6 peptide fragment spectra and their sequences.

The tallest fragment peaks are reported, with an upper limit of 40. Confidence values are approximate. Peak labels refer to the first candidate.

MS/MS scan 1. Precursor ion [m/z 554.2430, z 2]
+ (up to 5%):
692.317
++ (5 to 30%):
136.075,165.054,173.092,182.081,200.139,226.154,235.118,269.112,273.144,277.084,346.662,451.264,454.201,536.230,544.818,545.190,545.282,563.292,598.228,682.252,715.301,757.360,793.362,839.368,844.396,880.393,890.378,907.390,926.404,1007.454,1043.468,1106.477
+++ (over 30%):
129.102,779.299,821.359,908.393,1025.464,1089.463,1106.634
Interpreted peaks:
m/z 182.08: y1 +Y
m/z 269.11: y2 +S
m/z 545.19: y4 +M[Oxidation]E
m/z 682.25: y5 +H
m/z 779.30: y6 +P
m/z 907.39: y7 +K
m/z 454.20: y7^2+
m/z 563.29: b5
m/z 839.37: b7 +M[Oxidation]E
m/z 926.40: b8 +S
m/z 715.30: y6-CH4SO
m/z 890.38: y7-NH3
m/z 545.28: b5-H2O
m/z 273.14: b5-H2O^2+
m/z 692.32: b6-H2O
m/z 346.66: b6-H2O^2+
m/z 821.36: b7-H2O
m/z 908.39: b8-H2O
m/z 173.09: a2
m/z 200.14: int AK
m/z 226.15: int KP
m/z 235.12: int PH
m/z 277.08: int M[Oxidation]E
m/z 598.23: int PHM[Oxidation]ES
m/z 136.08: imm(Y)
Suggested sequence: EAKPHM[Oxidation]ESY - secure, 99%
Mods: oxidation on M6; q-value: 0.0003; Observed mass: 1106.471 Da

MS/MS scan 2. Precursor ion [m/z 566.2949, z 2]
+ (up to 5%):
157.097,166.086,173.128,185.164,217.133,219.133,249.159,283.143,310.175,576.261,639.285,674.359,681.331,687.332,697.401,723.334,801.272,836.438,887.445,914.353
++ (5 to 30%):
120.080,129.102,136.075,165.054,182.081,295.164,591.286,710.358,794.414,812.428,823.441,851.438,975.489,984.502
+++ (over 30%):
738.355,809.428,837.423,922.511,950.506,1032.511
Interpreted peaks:
m/z 182.08: y1 +Y
m/z 295.16: y2 +L
m/z 697.40: y5 +RFV
m/z 812.43: y6 +D
m/z 975.49: y7 +Y
m/z 1032.51: y8 +G
m/z 157.10: b2 +VG
m/z 591.29: b5 +YDR
m/z 738.36: b6 +F
m/z 837.42: b7 +V
m/z 950.51: b8 +L
m/z 794.41: y6-H2O
m/z 129.10: a2
m/z 710.36: a6
m/z 809.43: a7
m/z 922.51: a8
m/z 120.08: imm(F)
m/z 136.08: imm(Y)
Suggested sequence: VGYDRFVLY - secure, 99%
Mods: none; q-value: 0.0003; Observed mass: 1130.575 Da

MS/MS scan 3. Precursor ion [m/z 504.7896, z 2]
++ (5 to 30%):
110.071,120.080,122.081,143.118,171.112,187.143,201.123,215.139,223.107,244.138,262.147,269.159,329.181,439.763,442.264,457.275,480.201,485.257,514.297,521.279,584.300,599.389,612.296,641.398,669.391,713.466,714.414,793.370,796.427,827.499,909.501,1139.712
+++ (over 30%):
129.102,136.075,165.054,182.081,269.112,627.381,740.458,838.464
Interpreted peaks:
m/z 182.08: y1 +Y
m/z 269.11: y2 +S
m/z 838.46: y7
m/z 909.50: y8 +A
m/z 171.11: b2 +VA
m/z 514.30: b5 +KSQ
m/z 627.38: b6 +L
m/z 740.46: b7 +L
m/z 827.50: b8 +S
m/z 143.12: a2
m/z 599.39: a6
m/z 201.12: int LS
m/z 329.18: int SQL
m/z 442.26: int SQLL
m/z 457.28: int KSQL
m/z 136.08: imm(Y)
Suggested sequence: VAKSQLLSY - secure, 99%
Mods: none; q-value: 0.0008; Observed mass: 1007.565 Da

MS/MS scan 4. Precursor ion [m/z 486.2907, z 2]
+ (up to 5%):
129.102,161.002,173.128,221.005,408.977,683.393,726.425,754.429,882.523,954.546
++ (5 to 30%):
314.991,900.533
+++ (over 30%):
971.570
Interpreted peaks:
m/z 726.43: b7
m/z 882.52: b8 +R
m/z 683.39: y6-NH3
m/z 754.43: y7-NH3
m/z 173.13: a2
m/z 971.57: prec
Suggested sequence: SLARNLARA - probable, 90%
Mods: none; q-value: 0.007; Observed mass: 970.567 Da

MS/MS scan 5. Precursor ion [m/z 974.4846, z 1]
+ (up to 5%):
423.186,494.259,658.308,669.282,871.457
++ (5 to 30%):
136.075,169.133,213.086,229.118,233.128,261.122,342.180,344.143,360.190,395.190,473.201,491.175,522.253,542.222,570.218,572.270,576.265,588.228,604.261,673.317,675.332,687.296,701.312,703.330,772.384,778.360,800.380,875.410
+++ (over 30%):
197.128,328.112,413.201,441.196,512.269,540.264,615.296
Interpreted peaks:
m/z 615.30: y6
m/z 778.36: y7 +Y
m/z 875.41: y8 +P
m/z 197.13: b2 +VP
m/z 360.19: b3 +Y
m/z 572.27: b5 +PD
m/z 687.30: b6 +D
m/z 800.38: b7 +L
m/z 669.28: b6-H2O
m/z 169.13: a2
m/z 772.38: a7
m/z 328.11: int PDD
m/z 344.14: int DDL
m/z 441.20: int PDDL
m/z 473.20: int PYPD
m/z 491.18: int YPDD
m/z 540.26: int PDDLV
m/z 588.23: int PYPDD
m/z 701.31: int PYPDDL
m/z 136.08: imm(Y)
Suggested sequence: VPYPDDLVG - secure, 99%
Mods: none; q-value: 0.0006; Observed mass: 973.477 Da

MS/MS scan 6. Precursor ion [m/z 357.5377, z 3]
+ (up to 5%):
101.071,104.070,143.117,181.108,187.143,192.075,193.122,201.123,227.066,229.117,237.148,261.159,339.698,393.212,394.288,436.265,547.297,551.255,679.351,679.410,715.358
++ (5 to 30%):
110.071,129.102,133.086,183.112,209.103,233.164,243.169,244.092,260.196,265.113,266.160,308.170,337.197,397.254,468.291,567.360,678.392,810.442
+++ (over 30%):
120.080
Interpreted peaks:
m/z 260.20: y2 +KL
m/z 397.25: y3 +H
m/z 468.29: y4 +A
m/z 567.36: y5 +V
m/z 810.44: y7 +DQ
m/z 261.16: b2 +FL
m/z 243.17: y2-NH3
m/z 678.39: y6-NH3
m/z 339.70: y6-NH3^2+
m/z 233.16: a2
m/z 181.11: int AH-CO
m/z 201.12: int LD-CO
m/z 209.10: int AH
m/z 229.12: int LD
m/z 244.09: int DQ
m/z 266.16: int HK
m/z 308.17: int VAH
m/z 337.20: int AHK
m/z 436.27: int VAHK
m/z 101.07: imm(Q)
m/z 110.07: imm(H)
m/z 120.08: imm(F)
Suggested sequence: FLDQVAHKL - secure, 99%
Mods: none; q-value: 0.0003; Observed mass: 1069.591 Da

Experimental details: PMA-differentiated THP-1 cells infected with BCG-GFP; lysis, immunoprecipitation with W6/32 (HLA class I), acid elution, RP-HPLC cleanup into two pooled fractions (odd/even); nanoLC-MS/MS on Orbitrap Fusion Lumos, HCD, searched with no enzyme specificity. Enzyme: none (no digestion step). What were the spectra measured on? Orbitrap Fusion Lumos.